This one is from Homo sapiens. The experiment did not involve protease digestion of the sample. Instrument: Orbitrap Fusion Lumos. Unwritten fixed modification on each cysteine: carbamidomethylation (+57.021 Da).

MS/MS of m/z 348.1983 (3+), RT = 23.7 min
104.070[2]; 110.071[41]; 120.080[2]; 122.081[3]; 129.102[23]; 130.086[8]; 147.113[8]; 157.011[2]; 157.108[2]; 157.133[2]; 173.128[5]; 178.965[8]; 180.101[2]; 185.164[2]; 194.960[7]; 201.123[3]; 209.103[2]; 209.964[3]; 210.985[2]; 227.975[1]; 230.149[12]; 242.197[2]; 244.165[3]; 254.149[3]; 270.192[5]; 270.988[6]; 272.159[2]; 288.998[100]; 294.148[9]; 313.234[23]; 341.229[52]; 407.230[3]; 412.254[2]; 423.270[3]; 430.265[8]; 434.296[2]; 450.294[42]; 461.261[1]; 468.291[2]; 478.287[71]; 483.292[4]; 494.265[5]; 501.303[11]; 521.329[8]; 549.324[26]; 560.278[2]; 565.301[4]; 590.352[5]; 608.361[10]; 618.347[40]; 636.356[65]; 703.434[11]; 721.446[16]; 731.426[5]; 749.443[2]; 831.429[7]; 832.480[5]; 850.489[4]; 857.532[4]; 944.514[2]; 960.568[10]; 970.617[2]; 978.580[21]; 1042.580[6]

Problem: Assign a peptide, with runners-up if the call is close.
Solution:
1. RLAHASIM(ox)K (0.99)

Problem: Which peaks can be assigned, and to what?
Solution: 147.11 y1+ | 294.15 y2+ | 407.23 y3+ | 494.27 y4+ | 565.30 y5+ | 270.19 b2+ | 341.23 b3+ | 478.29 b4+ | 549.32 b5+ | 636.36 b6+ | 749.44 b7+ | 129.10 y1-H2O+ | 130.09 y1-NH3+ | 230.15 y2-CH4SO+ | 430.27 y4-CH4SO+ | 501.30 y5-CH4SO+ | 461.26 b4-NH3+ | 618.35 b6-H2O+ | 731.43 b7-H2O+ | 832.48 b8-CH4SO+ | 242.20 a2+ | 313.23 a3+ | 450.29 a4+ | 521.33 a5+ | 608.36 a6+ | 721.45 a7+ | 1042.58 parent+ | 173.13 internal SI-CO | 201.12 internal SI | 209.10 internal AH | 254.15 internal ASI-H2O | 272.16 internal ASI | 110.07 immonium H

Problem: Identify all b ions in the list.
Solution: b2, b3, b4, b5, b6 and b7.